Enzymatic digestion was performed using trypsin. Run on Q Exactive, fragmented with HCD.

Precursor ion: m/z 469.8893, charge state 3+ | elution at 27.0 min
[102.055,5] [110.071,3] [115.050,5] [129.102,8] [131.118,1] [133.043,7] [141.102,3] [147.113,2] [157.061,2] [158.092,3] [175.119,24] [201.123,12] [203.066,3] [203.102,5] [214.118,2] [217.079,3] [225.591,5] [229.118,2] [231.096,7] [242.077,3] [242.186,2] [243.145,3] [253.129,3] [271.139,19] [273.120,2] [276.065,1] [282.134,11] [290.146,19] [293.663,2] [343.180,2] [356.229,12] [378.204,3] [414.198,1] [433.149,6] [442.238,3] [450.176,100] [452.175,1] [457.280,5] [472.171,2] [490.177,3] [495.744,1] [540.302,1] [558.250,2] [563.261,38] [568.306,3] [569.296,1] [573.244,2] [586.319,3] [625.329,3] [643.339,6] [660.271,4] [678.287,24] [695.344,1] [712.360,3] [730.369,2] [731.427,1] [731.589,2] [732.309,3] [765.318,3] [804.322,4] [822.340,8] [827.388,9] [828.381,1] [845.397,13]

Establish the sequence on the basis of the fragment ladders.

The precursor's neutral mass is 1406.646 Da, given m/z 469.8893 and charge 3+.

The y ions, taken from the C-terminus, build up from water plus a proton (19.018):
y1 175.119: +156.101 = R
y2 290.146: +115.027 = D
y3 450.176: +160.030 = C(+57.02)
y4 563.261: +113.085 = L/I
y5 678.287: +115.026 = D
y6 765.318: +87.031 = S
y7 822.340: +57.022 = G
MH+ - last y ion: 585.31 = residues left unassigned

b series | from N-terminus | start H+ (1.007):
b(n) 356.229: +355.222 = residues left unassigned
b(n) 457.280: +101.051 = T
b(n) 586.319: +129.039 = E
b(n) 643.339: +57.020 = G
b(n) 730.369: +87.030 = S
b(n) 845.397: +115.028 = D

What the steps support is [355.222 Da]TEGSDLC(+57.02)DR; they leave the rest open. Read L as L or I.

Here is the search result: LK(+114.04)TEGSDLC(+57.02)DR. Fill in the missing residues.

355.222 Da is LK(+114.04), whose residues add up to 355.222.
Its calculated mass is 1406.646 Da, and the precursor gives 1406.646.

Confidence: 0.99
Annotation:
450.176 y3+
563.261 y4+
678.287 y5+
175.119 y1+
290.146 y2+
845.397 b7+
356.229 b2+
201.123 DL-CO internal
282.134 y4++
827.388 b7-H2O+
822.340 y7+
231.096 TE internal
133.043 imm(C(cam))
643.339 b5+
433.149 y3-NH3+
102.055 imm(E)
225.591 y3++
457.280 b3+
203.102 TE-CO internal
660.271 y5-H2O+
712.360 b6-H2O+
586.319 b4+
217.079 y3-NH3++
625.329 b5-H2O+
568.306 b4-H2O+
765.318 y6+
203.066 SD internal
158.092 y1-NH3+
229.118 DL internal
730.369 b6+
293.663 b4++
273.120 y2-NH3+
828.381 b7-NH3+
276.065 C(+57.02)D internal
414.198 b7-H2O++
569.296 b4-NH3+